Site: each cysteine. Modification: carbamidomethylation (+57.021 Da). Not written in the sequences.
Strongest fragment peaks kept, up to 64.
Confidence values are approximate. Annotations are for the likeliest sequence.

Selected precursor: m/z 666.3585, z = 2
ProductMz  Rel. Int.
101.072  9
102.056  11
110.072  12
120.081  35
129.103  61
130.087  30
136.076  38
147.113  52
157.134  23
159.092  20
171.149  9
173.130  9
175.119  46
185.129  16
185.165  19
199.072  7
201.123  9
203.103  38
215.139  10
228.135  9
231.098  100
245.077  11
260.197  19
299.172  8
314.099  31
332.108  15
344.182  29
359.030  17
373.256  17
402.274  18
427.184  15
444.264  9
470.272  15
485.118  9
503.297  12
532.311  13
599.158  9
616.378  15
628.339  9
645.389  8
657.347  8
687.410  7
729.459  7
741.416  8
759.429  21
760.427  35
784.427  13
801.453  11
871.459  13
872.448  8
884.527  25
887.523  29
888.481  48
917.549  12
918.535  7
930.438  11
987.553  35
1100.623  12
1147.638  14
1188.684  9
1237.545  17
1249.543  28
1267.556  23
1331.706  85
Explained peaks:
147.113	y1
260.197	y2
402.274	y4
759.429	y7
887.523	y8
444.264	y8++
1188.684	y11
245.077	b2
332.108	b3
930.438	b8
129.103	y1-H2O
130.087	y1-NH3
741.416	y7-H2O
314.099	b3-H2O
427.184	b4-H2O
657.347	p-H2O++
1331.706	p
102.056	Imm-E
First choice: [+27.9949]-DTSIKEIDAALK
Confidence in the match: 80%
Observed mass: 1330.702 Da

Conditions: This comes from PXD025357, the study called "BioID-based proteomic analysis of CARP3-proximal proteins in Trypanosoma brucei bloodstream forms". The sample was taken from Trypanosoma brucei. Recorded for this sample: material: cells; time: bloodstream form. Peptides were produced with trypsin as the protease. For these measurements the instrument was Q Exactive. Where isotope peaks gave a fragment's charge, it was converted to its singly charged m/z.